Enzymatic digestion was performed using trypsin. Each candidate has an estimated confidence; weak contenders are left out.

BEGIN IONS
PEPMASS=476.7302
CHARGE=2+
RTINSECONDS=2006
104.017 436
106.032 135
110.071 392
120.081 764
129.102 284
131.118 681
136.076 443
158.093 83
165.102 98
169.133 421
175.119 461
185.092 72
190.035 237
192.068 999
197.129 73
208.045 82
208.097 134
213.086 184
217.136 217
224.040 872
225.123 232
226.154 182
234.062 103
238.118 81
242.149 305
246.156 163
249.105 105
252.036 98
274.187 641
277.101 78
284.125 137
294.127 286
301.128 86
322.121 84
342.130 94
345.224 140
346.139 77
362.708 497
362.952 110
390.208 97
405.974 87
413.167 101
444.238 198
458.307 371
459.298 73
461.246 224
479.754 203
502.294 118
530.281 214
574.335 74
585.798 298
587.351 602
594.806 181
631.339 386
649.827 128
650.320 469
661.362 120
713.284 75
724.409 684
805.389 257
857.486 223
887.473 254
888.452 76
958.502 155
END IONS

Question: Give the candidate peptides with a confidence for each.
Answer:
* FC[+71.0371]EIDVR: very strong

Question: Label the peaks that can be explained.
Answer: {"F immonium": 120.081, "y2+": 274.187, "y1+": 175.119, "y5+": 631.339, "a2+": 294.127, "y6+": 805.389, "y4+": 502.294, "b2+": 322.121, "y1-NH3+": 158.093}
Likely co-fragmented peptide: LQETAYHELVAR/3 at m/z 477.25, with b2+ 242.149, y2+ 246.156, y3+ 345.224, y4+ 458.307, y5+ 587.351, y6+ 724.409, y7+ 887.473, y8+ 958.502